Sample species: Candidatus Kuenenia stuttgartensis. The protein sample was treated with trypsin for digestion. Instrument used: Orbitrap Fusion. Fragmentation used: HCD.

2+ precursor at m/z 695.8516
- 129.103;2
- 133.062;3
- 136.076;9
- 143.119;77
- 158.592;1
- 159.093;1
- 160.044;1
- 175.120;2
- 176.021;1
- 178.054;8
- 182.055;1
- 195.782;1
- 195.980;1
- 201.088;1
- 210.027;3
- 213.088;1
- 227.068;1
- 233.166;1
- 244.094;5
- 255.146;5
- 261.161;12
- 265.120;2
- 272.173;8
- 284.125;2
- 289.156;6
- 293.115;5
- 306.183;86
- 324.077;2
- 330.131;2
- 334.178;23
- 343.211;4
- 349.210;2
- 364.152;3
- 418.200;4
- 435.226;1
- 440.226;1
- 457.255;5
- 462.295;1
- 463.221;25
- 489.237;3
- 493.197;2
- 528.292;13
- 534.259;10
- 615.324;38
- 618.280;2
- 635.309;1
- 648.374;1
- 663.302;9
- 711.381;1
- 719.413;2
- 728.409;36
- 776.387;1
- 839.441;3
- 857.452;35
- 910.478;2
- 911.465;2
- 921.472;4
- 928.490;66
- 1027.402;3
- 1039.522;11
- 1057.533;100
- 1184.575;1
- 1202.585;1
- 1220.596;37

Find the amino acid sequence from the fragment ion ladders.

For precursor m/z 695.8516 and charge 2+: neutral mass 1389.689 Da.

Reading from the C-terminal end, the y series starts at water plus a proton (19.018):
y1 175.120: +156.102 = R
y2 272.173: +97.053 = P
y3 343.211: +71.038 = A
y4 457.255: +114.044 = N
y5 528.292: +71.037 = A
y6 615.324: +87.032 = S
y7 728.409: +113.085 = L/I
y8 857.452: +129.043 = E
y9 928.490: +71.038 = A
y10 1057.533: +129.043 = E
y11 1220.596: +163.063 = Y
Gap from the last y ion to MH+: 170.10 = L/I with the terminal +57.02

The b ladder begins at 1.007 (a proton) and is read from the N-terminus:
b ion 334.178: +333.171 = unidentified residues
b ion 463.221: +129.043 = E
b ion 534.259: +71.038 = A
b ion 663.302: +129.043 = E
b ion 776.387: +113.085 = L/I

The sequence assigned to this spectrum is [Carbamidomethyl]-LYEAELSANAPR, and its computed mass is 1389.689 Da. Telling L from I takes more than these masses.

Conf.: 0.85
Annotated peaks: 136.076 -> imm Y; 143.119 -> a1; 175.120 -> y1; 201.088 -> int EA; 255.146 -> y2-NH3; 265.120 -> int YE-CO; 272.173 -> y2; 293.115 -> int YE; 306.183 -> a2; 330.131 -> int EAE; 334.178 -> b2; 343.211 -> y3; 364.152 -> int YEA; 435.226 -> a3; 440.226 -> y4-NH3; 457.255 -> y4; 463.221 -> b3; 493.197 -> int YEAE; 528.292 -> y5; 534.259 -> b4; 615.324 -> y6; 635.309 -> a5; 663.302 -> b5; 711.381 -> y7-NH3; 728.409 -> y7; 776.387 -> b6; 839.441 -> y8-H2O; 857.452 -> y8; 910.478 -> y9-H2O; 911.465 -> y9-NH3; 928.490 -> y9; 1039.522 -> y10-H2O; 1057.533 -> y10; 1202.585 -> y11-H2O; 1220.596 -> y11